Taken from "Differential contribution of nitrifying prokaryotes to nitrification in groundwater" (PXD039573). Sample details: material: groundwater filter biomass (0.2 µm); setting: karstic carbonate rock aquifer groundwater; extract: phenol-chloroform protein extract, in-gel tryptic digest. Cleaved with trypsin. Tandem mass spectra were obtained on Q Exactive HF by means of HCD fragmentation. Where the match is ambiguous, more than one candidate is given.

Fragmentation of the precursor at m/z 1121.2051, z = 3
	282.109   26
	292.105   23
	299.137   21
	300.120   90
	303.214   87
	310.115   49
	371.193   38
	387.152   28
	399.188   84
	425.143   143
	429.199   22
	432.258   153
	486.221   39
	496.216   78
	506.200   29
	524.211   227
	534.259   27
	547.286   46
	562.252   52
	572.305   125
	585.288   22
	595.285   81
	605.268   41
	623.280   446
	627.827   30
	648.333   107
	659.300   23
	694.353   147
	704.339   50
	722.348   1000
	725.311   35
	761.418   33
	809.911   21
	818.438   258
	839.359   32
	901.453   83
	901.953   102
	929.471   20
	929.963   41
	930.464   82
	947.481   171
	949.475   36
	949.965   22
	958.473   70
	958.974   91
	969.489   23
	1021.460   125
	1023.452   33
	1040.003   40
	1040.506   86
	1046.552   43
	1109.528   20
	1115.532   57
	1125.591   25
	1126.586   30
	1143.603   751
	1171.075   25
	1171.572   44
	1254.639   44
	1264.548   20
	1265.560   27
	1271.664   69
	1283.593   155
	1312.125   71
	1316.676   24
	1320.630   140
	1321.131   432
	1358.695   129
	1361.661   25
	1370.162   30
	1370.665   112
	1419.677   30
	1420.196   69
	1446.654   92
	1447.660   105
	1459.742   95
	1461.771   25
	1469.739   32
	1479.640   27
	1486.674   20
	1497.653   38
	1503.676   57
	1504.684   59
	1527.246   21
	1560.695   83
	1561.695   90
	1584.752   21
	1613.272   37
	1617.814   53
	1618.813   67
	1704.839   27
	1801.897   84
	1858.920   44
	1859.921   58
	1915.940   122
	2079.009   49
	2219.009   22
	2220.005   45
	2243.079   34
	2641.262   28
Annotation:
303.214	y2+ +KR
432.258	y3+ +E
547.286	y4+ +D
648.333	y5+ +T
761.418	y6+ +L
818.438	y7+ +G
947.481	y8+ +E
1046.552	y9+ +V
1143.603	y10+ +P
572.305	y10++
1271.664	y11+ +Q
1358.695	y12+ +S
1459.742	y13+ +T
1617.814	y15+ +GT
1704.839	y16+ +S
1801.897	y17+ +P
901.453	y17++
1858.920	y18+ +G
929.963	y18++
1915.940	y19+ +G
958.473	y19++
2079.009	y20+ +Y
1040.003	y20++
1171.075	y22++ +VY
1320.630	y25++ +PSD
1370.162	y26++ +V
310.115	b3+ +HGD
425.143	b4+ +D
524.211	b5+ +V
623.280	b6+ +V
722.348	b7+ +V
1021.460	b10+ +PSD
1283.593	b12+ +VY
1446.654	b13+ +Y
1503.676	b14+ +G
1560.695	b15+ +G
2219.009	b22+
929.471	y8-H2O+
1125.591	y10-H2O+
1126.586	y10-NH3+
1254.639	y11-NH3+
627.827	y11-NH3++
949.475	y19-H2O++
949.965	y19-NH3++
1312.125	y25-NH3++
1361.661	y26-NH3++
292.105	b3-H2O+
506.200	b5-H2O+
605.268	b6-H2O+
704.339	b7-H2O+
496.216	a5+
595.285	a6+
694.353	a7+
1115.532	prec-NH3+++
282.109	internal PSD-H2O
299.137	internal GGPS
300.120	internal PSD
387.152	internal GDDV
399.188	internal VPSD
429.199	internal DDVV
562.252	internal PSDVY
725.311	internal PSDVYY
901.953	y17++ isotope
930.464	y18++ isotope
958.974	y19++ isotope
1040.506	y20++ isotope
1171.572	y22++ isotope
1447.660	b13+ isotope
1504.684	b14+ isotope
1561.695	b15+ isotope
1618.813	y15+ isotope
1859.921	y18+ isotope
2220.005	b22+ isotope
Top hit: HGDDVVVPSDVYYGGPSGTTSQPVEGLTDEKR
Probability: 0.99
PTMs: none
Chemical formula: C144H221N39O54
Calculated mass: 3360.5746 Da
Mass error: +5.6 ppm
Share of listed intensity explained: 85%
Cleavages seen: 24 of 31
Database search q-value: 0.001
Residues the ladder does not order: H1-D3, P8-D10, V11-Y12, G18-T19, K31-R32